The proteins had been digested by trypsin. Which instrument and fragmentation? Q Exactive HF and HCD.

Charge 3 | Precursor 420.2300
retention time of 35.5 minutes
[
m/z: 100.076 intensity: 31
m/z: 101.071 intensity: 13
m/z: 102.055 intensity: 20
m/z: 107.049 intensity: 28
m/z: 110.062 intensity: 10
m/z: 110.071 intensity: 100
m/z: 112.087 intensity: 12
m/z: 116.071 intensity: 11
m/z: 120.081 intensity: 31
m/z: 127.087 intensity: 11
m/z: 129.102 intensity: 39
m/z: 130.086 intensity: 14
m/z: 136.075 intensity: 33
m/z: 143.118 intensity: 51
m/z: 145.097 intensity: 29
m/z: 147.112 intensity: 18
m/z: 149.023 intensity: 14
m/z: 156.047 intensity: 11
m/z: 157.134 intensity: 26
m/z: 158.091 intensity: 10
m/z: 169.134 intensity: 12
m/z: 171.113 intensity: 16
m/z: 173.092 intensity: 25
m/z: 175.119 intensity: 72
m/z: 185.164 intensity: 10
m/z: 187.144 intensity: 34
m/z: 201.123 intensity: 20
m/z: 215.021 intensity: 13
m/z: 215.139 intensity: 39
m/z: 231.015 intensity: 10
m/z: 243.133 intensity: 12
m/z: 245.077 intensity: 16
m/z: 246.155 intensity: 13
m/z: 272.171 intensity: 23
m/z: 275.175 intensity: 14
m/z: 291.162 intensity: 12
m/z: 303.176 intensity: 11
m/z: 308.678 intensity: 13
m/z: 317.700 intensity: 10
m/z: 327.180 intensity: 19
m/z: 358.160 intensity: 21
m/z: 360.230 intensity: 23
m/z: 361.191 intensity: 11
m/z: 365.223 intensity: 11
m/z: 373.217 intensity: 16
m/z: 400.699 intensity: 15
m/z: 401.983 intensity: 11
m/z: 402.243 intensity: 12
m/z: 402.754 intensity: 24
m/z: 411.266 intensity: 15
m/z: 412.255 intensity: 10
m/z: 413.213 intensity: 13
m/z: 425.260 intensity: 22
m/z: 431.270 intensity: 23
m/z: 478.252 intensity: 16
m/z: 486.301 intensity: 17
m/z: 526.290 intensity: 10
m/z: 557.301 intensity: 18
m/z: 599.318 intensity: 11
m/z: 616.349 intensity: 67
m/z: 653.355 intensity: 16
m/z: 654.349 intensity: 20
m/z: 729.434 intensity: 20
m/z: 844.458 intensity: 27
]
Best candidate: ATLEDLGQAK(cam)R 90%
Mods: carbamidomethylation on K10
Elemental formula: C52H91N17O19
Calculated mass: 1257.6677 Da
Backbone bonds with an ion: 7 of 10
Measured neutral mass: 1257.668 Da
Labelled peaks:
[
m/z: 100.076 intensity: 31 ion: ?
m/z: 101.071 intensity: 13 ion: immonium Q
m/z: 102.055 intensity: 20 ion: immonium E
m/z: 107.049 intensity: 28 ion: ?
m/z: 110.062 intensity: 10 ion: ?
m/z: 110.071 intensity: 100 ion: ?
m/z: 112.087 intensity: 12 ion: immonium R-NH3
m/z: 116.071 intensity: 11 ion: ?
m/z: 120.081 intensity: 31 ion: ?
m/z: 127.087 intensity: 11 ion: ?
m/z: 129.102 intensity: 39 ion: ?
m/z: 130.086 intensity: 14 ion: ?
m/z: 136.075 intensity: 33 ion: ?
m/z: 143.118 intensity: 51 ion: ?
m/z: 145.097 intensity: 29 ion: a(2)
m/z: 147.112 intensity: 18 ion: ?
m/z: 149.023 intensity: 14 ion: ?
m/z: 156.047 intensity: 11 ion: ?
m/z: 157.134 intensity: 26 ion: ?
m/z: 158.091 intensity: 10 ion: y(1)-NH3
m/z: 169.134 intensity: 12 ion: ?
m/z: 171.113 intensity: 16 ion: ?
m/z: 173.092 intensity: 25 ion: b(2)
m/z: 175.119 intensity: 72 ion: y(1)
m/z: 185.164 intensity: 10 ion: ?
m/z: 187.144 intensity: 34 ion: ?
m/z: 201.123 intensity: 20 ion: ?
m/z: 215.021 intensity: 13 ion: ?
m/z: 215.139 intensity: 39 ion: ?
m/z: 231.015 intensity: 10 ion: ?
m/z: 243.133 intensity: 12 ion: ?
m/z: 245.077 intensity: 16 ion: ?
m/z: 246.155 intensity: 13 ion: ?
m/z: 272.171 intensity: 23 ion: ?
m/z: 275.175 intensity: 14 ion: ?
m/z: 291.162 intensity: 12 ion: ?
m/z: 303.176 intensity: 11 ion: ?
m/z: 308.678 intensity: 13 ion: y(5)(2+)
m/z: 317.700 intensity: 10 ion: ?
m/z: 327.180 intensity: 19 ion: ?
m/z: 358.160 intensity: 21 ion: LED internal
m/z: 360.230 intensity: 23 ion: y(2)
m/z: 361.191 intensity: 11 ion: ?
m/z: 365.223 intensity: 11 ion: y(6)(2+)
m/z: 373.217 intensity: 16 ion: ?
m/z: 400.699 intensity: 15 ion: ?
m/z: 401.983 intensity: 11 ion: ?
m/z: 402.243 intensity: 12 ion: ?
m/z: 402.754 intensity: 24 ion: ?
m/z: 411.266 intensity: 15 ion: ?
m/z: 412.255 intensity: 10 ion: ?
m/z: 413.213 intensity: 13 ion: ?
m/z: 425.260 intensity: 22 ion: ?
m/z: 431.270 intensity: 23 ion: y(3)
m/z: 478.252 intensity: 16 ion: y(8)-H2O(2+)
m/z: 486.301 intensity: 17 ion: ?
m/z: 526.290 intensity: 10 ion: ?
m/z: 557.301 intensity: 18 ion: ?
m/z: 599.318 intensity: 11 ion: y(5)-NH3
m/z: 616.349 intensity: 67 ion: y(5)
m/z: 653.355 intensity: 16 ion: ?
m/z: 654.349 intensity: 20 ion: ?
m/z: 729.434 intensity: 20 ion: y(6)
m/z: 844.458 intensity: 27 ion: y(7)
]